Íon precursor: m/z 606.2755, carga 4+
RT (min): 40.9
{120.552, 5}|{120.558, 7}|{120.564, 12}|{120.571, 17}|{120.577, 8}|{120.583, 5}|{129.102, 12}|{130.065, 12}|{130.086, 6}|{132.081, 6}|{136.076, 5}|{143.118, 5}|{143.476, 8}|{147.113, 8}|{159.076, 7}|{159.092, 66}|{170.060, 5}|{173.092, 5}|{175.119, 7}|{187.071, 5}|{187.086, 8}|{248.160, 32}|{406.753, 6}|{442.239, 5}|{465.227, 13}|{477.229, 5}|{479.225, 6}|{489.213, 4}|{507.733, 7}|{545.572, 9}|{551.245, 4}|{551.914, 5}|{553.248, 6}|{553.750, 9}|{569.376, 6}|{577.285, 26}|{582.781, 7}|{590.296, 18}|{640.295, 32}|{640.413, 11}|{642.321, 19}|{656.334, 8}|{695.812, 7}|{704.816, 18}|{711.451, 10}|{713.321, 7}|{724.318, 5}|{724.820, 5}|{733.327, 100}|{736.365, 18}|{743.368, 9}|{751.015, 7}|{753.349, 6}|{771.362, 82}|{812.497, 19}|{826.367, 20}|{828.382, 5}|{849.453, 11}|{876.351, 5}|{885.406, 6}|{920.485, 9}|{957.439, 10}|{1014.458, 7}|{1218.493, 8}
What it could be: {"N[Deamidated]GIRAEEWGEDDEAIMKNDTK": 0.95}
Molecular formula: C100H156N28O40S
Calculated mass: 2421.0754 Da
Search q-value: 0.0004
Source protein: Condensin complex subunit dpy-26 (dpy-26, G5EGE9)
Residues: 501-521
Taxon: Caenorhabditis elegans
Observed mass: 2421.073 Da
Order not fixed by the main ion series: N1-R4, A5-E6, D12-E13, M16-K17, N18-D19
What each peak is: {"y1-H2O+": 129.102, "y1-NH3+": 130.086, "y1+": 147.113, "int(GE-CO)": 159.076, "Imm-W": 159.092, "y3-H2O++": 173.092, "int(GE)": 187.071, "y2+": 248.160, "b4+": 442.239, "y4+": 477.229, "b8++": 479.225, "int(MKND)": 489.213, "b9++": 507.733, "y14+++": 551.245, "y10++": 582.781, "y11++": 640.295, "b6+": 642.321, "y12-H2O++": 695.812, "y12++": 704.816, "y13-H2O++": 724.318, "y13-NH3++": 724.820, "y13++": 733.327, "y6+": 736.365, "a7+": 743.368, "b7-H2O+": 753.349, "b7+": 771.362, "y14++": 826.367, "y7+": 849.453, "y8+": 920.485, "b8+": 957.439, "b9+": 1014.458}

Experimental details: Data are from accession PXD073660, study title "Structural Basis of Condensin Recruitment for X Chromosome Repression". Species of origin: Caenorhabditis elegans. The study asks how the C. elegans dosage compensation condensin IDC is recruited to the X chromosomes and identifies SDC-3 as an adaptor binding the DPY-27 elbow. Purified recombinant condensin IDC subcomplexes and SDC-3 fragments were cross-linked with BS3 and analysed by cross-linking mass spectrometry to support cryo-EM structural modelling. For digestion, trypsin was used. Recorded on Orbitrap Ascend.